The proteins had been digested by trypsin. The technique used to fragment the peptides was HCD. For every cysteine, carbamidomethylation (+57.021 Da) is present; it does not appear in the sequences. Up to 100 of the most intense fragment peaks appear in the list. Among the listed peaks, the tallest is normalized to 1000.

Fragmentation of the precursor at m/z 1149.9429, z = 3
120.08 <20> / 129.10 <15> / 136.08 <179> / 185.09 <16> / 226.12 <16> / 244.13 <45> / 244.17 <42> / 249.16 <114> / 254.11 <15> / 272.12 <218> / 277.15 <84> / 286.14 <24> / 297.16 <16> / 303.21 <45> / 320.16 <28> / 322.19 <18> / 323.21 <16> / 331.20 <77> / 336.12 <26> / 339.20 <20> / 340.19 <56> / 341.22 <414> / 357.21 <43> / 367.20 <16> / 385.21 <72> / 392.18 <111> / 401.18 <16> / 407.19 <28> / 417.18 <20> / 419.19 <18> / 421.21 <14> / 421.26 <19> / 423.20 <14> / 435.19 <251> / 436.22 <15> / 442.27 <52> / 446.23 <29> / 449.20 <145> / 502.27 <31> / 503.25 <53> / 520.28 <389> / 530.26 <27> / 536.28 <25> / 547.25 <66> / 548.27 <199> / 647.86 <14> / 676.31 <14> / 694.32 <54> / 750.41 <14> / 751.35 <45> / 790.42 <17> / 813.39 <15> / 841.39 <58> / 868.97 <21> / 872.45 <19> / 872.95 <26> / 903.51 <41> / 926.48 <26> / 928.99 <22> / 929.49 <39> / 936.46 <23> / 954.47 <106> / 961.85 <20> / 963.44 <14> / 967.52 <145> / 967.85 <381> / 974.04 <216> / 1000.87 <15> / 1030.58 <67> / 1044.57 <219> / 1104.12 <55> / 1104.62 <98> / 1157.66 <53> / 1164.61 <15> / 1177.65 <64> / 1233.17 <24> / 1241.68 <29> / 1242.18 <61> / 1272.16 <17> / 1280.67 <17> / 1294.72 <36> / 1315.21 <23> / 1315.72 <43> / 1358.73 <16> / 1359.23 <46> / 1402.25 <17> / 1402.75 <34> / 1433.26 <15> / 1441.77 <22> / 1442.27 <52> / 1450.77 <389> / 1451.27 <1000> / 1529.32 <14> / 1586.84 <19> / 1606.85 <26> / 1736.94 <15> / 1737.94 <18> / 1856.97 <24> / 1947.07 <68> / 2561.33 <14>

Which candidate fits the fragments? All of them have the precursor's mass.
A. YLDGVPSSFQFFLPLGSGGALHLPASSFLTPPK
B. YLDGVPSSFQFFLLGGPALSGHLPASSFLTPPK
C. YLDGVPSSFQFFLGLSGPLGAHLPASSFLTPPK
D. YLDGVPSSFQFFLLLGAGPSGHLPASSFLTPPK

The answer is YLDGVPSSFQFFLPLGSGGALHLPASSFLTPPK, option A. Matched fragment ions of the b and y series: 23 for A, 21 for B, 21 for C and 21 for D.

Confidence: almost certain, 99%
Fragment assignments: y2+ at 244.17, y3+ at 341.22, y4+ at 442.27, y10+ at 1044.57, y11+ at 1157.66, y12+ at 1294.72, y12++ at 647.86, y18+ at 1736.94, y18++ at 868.97, y20+ at 1947.07, y20++ at 974.04, y21++ at 1030.58, y22++ at 1104.12, y23++ at 1177.65, y24++ at 1241.68, y25++ at 1315.21, y26++ at 1358.73, y27++ at 1402.25, y28++ at 1450.77, b2+ at 277.15, b3+ at 392.18, b4+ at 449.20, b5+ at 548.27, y1-H2O+ at 129.10, y3-H2O+ at 323.21, y24-NH3++ at 1233.17, y28-H2O++ at 1441.77, y28-NH3++ at 1442.27, b5-H2O+ at 530.26, a2+ at 249.16, a4+ at 421.21, a5+ at 520.28, int DGV at 272.12, int LDG at 286.14, int ALH at 322.19, int LDGV at 385.21, int PSSF at 419.19, int FQF at 423.20, int QFFL at 536.28, int PSSFQ at 547.25, int PSSFQF at 694.32, immonium F at 120.08, immonium Y at 136.08, y22++ iso1 at 1104.62, y24++ iso1 at 1242.18, y25++ iso1 at 1315.72, y26++ iso1 at 1359.23, y27++ iso1 at 1402.75, y28++ iso1 at 1451.27, y18+ iso1 at 1737.94